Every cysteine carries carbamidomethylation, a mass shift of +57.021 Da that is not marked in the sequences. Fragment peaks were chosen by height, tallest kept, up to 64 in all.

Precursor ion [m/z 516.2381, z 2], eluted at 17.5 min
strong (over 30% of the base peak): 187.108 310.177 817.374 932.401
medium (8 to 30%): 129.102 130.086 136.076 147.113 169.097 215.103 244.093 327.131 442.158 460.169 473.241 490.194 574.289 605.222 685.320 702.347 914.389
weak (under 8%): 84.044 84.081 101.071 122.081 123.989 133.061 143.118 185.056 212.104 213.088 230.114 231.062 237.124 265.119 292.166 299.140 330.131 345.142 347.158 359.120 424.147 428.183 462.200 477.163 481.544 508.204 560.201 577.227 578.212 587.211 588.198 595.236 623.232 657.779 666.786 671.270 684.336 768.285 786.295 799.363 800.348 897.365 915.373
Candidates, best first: {"VDDQTYYK": "near certain"}
Molecular formula: C46H66N10O17
Precursor mass error: +0.9 ppm
Explained intensity: 80%
Bond coverage: 7 of 7
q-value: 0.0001
Protein: PsbP domain-containing protein 6 (KIW84_032724, A0A9D4XYQ7)
Protein positions: 204-211
Annotated peaks: y1+ +K at 147.113 | y2+ +Y at 310.177 | y3+ +Y at 473.241 | y4+ +T at 574.289 | y5+ +Q at 702.347 | y6+ +D at 817.374 | y7+ +D at 932.401 | b2+ +VD at 215.103 | b3+ +D at 330.131 | y1-H2O+ at 129.102 | y1-NH3+ at 130.086 | y2-H2O+ at 292.166 | y5-H2O+ at 684.336 | y5-NH3+ at 685.320 | y6-H2O+ at 799.363 | y6-NH3+ at 800.348 | y7-H2O+ at 914.389 | y7-NH3+ at 915.373 | a2+ at 187.108 | int. QT-H2O at 212.104 | int. QT at 230.114 | int. DD at 231.062 | int. TY-CO at 237.124 | int. DQ at 244.093 | int. TY at 265.119 | int. DQT-H2O at 327.131 | int. DQT at 345.142 | int. DDQ at 359.120 | int. TYY at 428.183 | int. DDQT at 460.169 | int. DQTY at 508.204 | Imm-Q-NH3 at 84.044 | Imm-K-NH3 at 84.081 | Imm-Q at 101.071 | Imm-Y at 136.076

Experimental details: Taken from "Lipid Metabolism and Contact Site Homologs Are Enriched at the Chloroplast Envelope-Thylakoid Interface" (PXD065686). Taxon: Lathyrus oleraceus. Conditions of this sample: material: chloroplast membrane fraction; extract: sucrose gradient membrane fraction, in-gel tryptic digest. Proteins were digested with trypsin. The experiment used Orbitrap Eclipse as its mass spectrometer.